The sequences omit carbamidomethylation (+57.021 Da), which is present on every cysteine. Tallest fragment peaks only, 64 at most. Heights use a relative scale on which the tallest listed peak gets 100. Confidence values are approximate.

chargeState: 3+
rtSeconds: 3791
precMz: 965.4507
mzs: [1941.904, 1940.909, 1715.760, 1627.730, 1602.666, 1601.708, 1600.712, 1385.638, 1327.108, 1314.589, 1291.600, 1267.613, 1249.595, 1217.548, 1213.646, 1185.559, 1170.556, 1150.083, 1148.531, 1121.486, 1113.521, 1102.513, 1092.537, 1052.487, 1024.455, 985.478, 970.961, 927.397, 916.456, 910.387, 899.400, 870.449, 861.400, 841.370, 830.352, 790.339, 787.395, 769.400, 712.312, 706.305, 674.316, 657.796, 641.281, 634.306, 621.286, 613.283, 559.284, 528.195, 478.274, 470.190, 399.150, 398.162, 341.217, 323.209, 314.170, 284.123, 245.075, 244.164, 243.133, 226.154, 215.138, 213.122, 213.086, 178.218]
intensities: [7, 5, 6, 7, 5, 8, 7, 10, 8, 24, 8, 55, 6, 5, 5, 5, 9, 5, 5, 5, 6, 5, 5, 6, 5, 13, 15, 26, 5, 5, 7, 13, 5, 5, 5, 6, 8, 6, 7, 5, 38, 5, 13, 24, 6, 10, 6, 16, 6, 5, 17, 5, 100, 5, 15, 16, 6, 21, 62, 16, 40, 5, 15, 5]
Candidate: LEAPDADELPKGEFDPGQDTYQHPPK (confidence 0.99)
Modifications: none
Calculated mass: 2893.3406 Da
Precursor error: -3.6 ppm
Share of listed intensity explained: 69%
Backbone bonds with an ion: 15 of 25
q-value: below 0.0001
Protein match: Aconitate hydratase, mitochondrial (ACO2, Q99798)
Organism: Homo sapiens
Observed mass: 2893.330 Da
Identified fragments:
213.09	internal-PD
215.14	a2
226.15	y2-H2O
243.13	b2
244.16	y2
245.08	internal-DE
284.12	internal-APD
314.17	b3
323.21	y3-H2O
341.22	y3
399.15	internal-PDAD
478.27	y4
528.20	internal-PDADE
559.28	internal-PKGEF
634.31	y11++
674.32	b13-H2O++
712.31	b7
769.40	y6
841.37	b8
870.45	y7
970.96	y17++
985.48	y8
1113.52	y9
1170.56	y10
1249.60	y11-H2O
1267.61	y11
1627.73	b15
1715.76	y15
1940.91	y17
1941.90	y17 isotope

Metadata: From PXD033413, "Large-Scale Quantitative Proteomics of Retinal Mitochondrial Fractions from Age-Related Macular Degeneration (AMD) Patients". Origin (species): Homo sapiens. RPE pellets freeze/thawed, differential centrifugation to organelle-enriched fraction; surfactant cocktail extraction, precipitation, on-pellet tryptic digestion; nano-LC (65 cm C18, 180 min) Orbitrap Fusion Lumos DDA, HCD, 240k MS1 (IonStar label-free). Sample details: material: retinal pigment epithelium, organelle-enriched fraction; clinical group: early AMD (Minnesota Grading System stage 2). Digestion: trypsin. Spectra from Orbitrap Fusion Lumos.